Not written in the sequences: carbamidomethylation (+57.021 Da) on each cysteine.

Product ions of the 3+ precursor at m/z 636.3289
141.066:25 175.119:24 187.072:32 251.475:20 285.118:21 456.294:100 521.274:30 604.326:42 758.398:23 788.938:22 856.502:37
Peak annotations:
  175.119 y1
  456.294 y4
  856.502 y8
  604.326 y11(2+)
  788.938 y15(2+)
  187.072 b2
Putative peptide: ADGSGQAIHDVSGQKPIAR (confidence 0.90)
Modifications: none | Molecular formula: C79H131N27O28 | Intensity explained: 68% | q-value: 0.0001 | Taxon: Caenorhabditis elegans

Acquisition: Sample: Caenorhabditis elegans. Recorded for this sample: material: whole animals, neuronal proteins labelled by TurboID; genotype: pkc-1(nj3) loss of function; pan-neuronal TurboID; time: young adult; extract: streptavidin-enriched proteins, total peptides. For digestion, trypsin was used. The instrument was Q Exactive HF, and the fragmentation method was HCD.